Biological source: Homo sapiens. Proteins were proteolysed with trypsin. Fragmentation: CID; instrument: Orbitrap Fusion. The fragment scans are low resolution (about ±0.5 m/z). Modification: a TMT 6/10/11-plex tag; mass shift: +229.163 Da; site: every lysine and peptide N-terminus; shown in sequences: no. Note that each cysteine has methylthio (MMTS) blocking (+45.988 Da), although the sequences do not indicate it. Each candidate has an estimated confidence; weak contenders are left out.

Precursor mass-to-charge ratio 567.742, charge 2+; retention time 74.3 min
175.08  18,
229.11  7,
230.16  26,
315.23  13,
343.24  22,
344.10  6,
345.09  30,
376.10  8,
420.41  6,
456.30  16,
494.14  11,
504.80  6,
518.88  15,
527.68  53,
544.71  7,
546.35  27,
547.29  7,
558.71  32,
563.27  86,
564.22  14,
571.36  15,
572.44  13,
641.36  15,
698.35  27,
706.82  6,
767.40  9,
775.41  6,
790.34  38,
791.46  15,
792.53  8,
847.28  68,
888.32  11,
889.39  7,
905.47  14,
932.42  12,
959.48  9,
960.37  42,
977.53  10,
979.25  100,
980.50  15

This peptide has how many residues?
The peptide has 7 residues.

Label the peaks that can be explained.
{"175.08": "y1 +R", "790.34": "y6", "345.09": "b1 +D", "698.35": "b4 +CFG", "847.28": "b5 +C", "960.37": "b6 +L", "932.42": "a6", "494.14": "b2 or y4", "641.36": "b3 or y5", "558.71": "precursor-H2O 2+", "791.46": "y6 isotope"}

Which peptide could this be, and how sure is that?
1) DCFGCLR - 0.99

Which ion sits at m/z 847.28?
mz=847.28; ion=b5; description=the first 5 residues (DCFGC), charge 1+

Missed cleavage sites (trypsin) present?
None present.

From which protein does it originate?
Barrier-to-autointegration factor (BANF1, O75531), residues 76 to 82.

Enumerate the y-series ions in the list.
y1 and y6.